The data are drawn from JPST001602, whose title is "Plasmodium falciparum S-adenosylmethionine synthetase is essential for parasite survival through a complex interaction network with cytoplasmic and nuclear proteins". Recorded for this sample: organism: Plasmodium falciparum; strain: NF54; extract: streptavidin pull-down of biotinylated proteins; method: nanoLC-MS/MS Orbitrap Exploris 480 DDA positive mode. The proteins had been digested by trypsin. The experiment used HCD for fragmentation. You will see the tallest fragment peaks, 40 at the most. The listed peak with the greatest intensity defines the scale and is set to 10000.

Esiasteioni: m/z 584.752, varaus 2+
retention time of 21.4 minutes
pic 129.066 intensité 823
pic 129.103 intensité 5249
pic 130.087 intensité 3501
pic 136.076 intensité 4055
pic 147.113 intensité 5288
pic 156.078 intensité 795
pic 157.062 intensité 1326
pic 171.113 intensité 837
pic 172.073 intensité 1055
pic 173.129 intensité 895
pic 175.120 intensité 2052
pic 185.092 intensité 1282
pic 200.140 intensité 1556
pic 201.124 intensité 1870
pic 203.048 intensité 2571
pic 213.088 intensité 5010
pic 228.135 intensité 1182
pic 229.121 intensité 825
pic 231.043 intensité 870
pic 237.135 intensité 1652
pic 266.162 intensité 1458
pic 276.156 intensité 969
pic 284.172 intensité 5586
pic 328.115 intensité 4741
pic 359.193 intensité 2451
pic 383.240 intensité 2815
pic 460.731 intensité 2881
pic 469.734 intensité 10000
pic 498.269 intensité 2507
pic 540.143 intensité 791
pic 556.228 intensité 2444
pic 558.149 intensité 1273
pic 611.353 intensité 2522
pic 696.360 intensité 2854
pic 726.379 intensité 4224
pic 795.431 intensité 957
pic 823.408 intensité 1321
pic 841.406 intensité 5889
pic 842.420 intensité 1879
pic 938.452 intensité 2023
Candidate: C[Pyro-carbamidomethyl]SPDDLDVHK (prob. 0.75); else another sequence or form (prob. 0.25)
Explained peaks: 129.103 = y1-H2O, 130.087 = y1-NH3, 147.113 = y1, 185.092 = int(SP), 203.048 = a2, 213.088 = int(PD), 231.043 = b2, 237.135 = int(VH), 266.162 = y2-H2O, 284.172 = y2, 328.115 = int(PDD), 383.240 = y3, 460.731 = y8-H2O^2, 469.734 = y8^2, 498.269 = y4, 540.143 = b5-H2O, 556.228 = int(PDDLD), 558.149 = b5, 611.353 = y5, 726.379 = y6, 841.406 = y7, 938.452 = y8